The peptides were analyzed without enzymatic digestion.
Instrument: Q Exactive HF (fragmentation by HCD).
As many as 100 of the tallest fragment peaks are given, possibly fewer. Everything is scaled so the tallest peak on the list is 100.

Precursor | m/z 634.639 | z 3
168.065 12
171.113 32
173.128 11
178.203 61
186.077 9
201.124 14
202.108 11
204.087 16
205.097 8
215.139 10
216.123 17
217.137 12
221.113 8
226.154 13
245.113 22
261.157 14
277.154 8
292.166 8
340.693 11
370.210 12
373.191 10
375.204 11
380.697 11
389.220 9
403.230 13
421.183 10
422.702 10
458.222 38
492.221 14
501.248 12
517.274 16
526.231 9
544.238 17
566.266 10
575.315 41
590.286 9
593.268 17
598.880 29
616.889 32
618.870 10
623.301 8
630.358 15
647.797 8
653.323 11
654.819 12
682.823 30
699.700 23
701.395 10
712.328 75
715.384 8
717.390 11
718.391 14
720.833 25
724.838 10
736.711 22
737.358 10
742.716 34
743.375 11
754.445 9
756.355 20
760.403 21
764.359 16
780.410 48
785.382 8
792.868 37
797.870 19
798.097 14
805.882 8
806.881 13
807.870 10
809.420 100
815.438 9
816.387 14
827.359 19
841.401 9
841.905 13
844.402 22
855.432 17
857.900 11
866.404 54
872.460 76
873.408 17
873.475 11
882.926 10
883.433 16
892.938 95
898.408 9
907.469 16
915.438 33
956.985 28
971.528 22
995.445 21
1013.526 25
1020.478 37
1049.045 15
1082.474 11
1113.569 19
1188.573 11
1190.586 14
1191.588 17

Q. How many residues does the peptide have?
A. Peptide length = 19 residues.

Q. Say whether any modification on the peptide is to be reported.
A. No, nothing to report.

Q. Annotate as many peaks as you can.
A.
221.113,y2
544.238,y5
712.328,y7
827.359,y8
995.445,y10
1082.474,y11
682.823,y14 2+
764.359,y15 2+
792.868,y16 2+
866.404,y17 2+
171.113,b2
375.204,b4
907.469,b9
1190.586,b12
805.882,b16 2+
841.401,b17 2+
526.231,y5-H2O
857.900,y17-NH3 2+
882.926,b18-H2O 2+
370.210,GPKS internal
421.183,DPAH internal
492.221,PAHDA internal
593.268,PAHDAT internal
841.905,b17 2+ 13C
883.433,b18-H2O 2+ 13C
1191.588,b12 13C

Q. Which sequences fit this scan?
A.
1. GLFGYGPKSPADPAHDATT 99%

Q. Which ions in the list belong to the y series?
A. y2, y5, y7, y8, y10, y11, y14, y15, y16 and y17.

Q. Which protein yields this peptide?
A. Uncharacterized protein (LOC112275912, A0A2K1IJ93), residues 488 to 506.

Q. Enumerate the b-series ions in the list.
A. b2, b4, b9, b12, b16 and b17.